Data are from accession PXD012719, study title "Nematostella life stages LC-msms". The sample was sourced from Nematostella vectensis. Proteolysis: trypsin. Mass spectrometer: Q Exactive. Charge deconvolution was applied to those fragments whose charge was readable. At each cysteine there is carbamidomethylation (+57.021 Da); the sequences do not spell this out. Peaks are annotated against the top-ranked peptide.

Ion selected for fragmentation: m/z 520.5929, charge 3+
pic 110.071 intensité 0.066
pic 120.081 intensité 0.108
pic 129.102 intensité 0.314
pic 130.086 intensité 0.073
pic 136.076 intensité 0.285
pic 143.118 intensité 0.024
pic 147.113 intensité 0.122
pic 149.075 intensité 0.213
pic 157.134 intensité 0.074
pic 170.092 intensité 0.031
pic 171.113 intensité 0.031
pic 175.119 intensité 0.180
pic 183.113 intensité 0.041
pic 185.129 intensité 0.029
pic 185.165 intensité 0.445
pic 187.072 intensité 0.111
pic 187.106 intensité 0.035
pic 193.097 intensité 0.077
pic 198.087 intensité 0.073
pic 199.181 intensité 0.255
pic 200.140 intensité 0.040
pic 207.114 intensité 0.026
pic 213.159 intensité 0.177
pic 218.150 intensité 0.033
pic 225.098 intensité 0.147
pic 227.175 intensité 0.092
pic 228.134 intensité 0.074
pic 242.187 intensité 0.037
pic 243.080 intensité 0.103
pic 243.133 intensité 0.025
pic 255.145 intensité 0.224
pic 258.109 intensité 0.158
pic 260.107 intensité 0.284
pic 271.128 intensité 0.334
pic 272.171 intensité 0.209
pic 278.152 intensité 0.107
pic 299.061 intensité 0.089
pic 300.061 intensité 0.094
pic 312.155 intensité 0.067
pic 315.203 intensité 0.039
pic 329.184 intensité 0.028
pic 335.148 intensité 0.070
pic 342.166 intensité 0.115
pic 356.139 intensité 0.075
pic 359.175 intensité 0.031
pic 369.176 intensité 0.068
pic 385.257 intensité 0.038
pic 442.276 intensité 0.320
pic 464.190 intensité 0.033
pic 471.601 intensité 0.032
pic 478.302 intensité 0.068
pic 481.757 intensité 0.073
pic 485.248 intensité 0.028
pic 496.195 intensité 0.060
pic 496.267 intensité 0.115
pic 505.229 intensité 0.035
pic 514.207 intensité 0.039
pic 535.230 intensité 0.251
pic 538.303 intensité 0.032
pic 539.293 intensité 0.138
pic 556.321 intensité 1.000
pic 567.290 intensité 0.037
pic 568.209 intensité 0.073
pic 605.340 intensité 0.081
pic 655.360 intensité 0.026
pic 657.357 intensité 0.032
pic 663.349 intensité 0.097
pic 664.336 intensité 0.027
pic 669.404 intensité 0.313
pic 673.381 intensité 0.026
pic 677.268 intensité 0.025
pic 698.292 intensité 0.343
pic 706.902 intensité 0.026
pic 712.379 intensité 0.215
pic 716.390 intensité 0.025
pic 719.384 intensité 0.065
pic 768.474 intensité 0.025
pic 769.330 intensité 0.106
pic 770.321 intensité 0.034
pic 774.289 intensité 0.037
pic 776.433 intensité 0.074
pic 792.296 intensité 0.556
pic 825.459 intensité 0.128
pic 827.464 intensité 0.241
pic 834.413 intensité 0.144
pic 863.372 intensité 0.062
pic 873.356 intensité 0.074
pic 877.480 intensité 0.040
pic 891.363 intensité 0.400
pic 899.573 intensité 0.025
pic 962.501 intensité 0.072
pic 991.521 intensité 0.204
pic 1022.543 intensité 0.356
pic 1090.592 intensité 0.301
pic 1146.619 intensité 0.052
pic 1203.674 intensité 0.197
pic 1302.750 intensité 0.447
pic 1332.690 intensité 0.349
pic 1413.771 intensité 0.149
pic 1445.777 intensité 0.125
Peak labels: imm. H = 110.071, imm. Y = 136.076, y1 = 175.119, b2 = 225.098, y2-NH3 = 255.145, y2 = 272.171, b3 = 356.139, y3 = 385.257, y4 = 442.276, b5-H2O = 496.195, b5 = 514.207, y5-NH3 = 539.293, y5 = 556.321, y6 = 669.404, b6 = 677.268, y7 = 768.474, b7-H2O = 774.289, b7 = 792.296, a8 = 863.372, b8-H2O = 873.356, b8 = 891.363
Putative peptide: SHMGTYDVINGLPR
Probability: 99%
Elemental formula: C67H106N20O21S
Error: +0.4 ppm
Matched intensity: 32%
Protein match: Transient receptor potential cation channel subfamily M member 2 (NEMVEDRAFT_v1g205845, A7S2N1)
Position in protein: 22-35
Protein's organism: Nematostella vectensis